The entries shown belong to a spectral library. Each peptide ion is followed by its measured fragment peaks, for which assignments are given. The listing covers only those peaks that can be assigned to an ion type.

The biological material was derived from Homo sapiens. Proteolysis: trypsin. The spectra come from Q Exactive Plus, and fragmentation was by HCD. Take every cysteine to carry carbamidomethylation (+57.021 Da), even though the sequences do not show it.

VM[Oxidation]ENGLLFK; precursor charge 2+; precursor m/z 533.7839
102.055;229 [E immonium] 120.081;905 [F immonium] 129.102;750 [y1-H2O] 130.086;555 [y1-NH3] 147.113;999 [y1] 183.113;317 [b2-CH4SO] 247.111;264 [b2] 285.156;164 [int NGL] 294.181;709 [y2] 407.265;346 [y3]
414.198;144 [int ENGL] 501.784;150 [p-CH4SO++] 577.372;192 [y5] 691.413;290 [y6] 802.446;149 [y7-H2O] 820.458;530 [y7] 903.493;290 [y8-CH4SO] 967.492;140 [y8]
Assignment confidence: confident, 99%

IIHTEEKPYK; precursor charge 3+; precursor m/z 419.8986
102.055;46 [E immonium] 110.072;999 [H immonium] 129.102;815 [y1-H2O] 130.086;210 [y1-NH3] 136.076;701 [Y immonium] 147.113;275 [y1] 199.181;440 [a2] 310.176;188 [y2] 323.682;46 [y5-H2O++] 360.138;49 [int TEE]
364.233;67 [b3] 368.153;55 [int HTE] 389.219;67 [y3-H2O] 407.228;389 [y3] 447.732;64 [y7++] 507.257;280 [y8-H2O++] 516.261;248 [y8++] 535.324;74 [y4] 793.404;50 [y6] 894.461;287 [y7]
Assignment confidence: confident, 99%